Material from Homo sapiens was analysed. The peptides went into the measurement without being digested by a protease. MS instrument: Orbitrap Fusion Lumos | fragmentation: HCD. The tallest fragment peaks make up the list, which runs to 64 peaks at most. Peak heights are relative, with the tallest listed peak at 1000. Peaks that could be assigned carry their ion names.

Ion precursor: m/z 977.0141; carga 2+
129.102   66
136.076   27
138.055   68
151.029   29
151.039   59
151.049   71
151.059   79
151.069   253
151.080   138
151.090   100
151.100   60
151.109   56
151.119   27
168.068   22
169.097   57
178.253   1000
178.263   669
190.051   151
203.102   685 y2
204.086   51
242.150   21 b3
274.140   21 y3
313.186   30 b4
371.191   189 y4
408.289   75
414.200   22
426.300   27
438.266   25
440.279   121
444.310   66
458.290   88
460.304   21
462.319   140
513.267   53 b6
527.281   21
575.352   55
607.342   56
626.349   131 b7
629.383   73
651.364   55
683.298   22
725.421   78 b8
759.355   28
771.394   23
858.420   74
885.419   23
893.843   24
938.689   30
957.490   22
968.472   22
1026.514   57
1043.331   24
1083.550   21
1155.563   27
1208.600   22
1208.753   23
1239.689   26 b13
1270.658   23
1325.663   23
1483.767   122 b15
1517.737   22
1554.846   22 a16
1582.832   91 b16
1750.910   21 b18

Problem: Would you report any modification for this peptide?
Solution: The answer is no.

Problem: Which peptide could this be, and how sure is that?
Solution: AAVAAELVSADKIEDVPAPS
Estimated probability: 0.99

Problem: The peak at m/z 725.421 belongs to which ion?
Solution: The identity of the m/z 725.421 peak is b8: the first 8 residues (AAVAAELV), charge 1+.

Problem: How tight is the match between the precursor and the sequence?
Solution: The deviation from the calculated m/z of 977.0124 is +1.7 ppm.

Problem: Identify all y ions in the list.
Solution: y2, y3 and y4.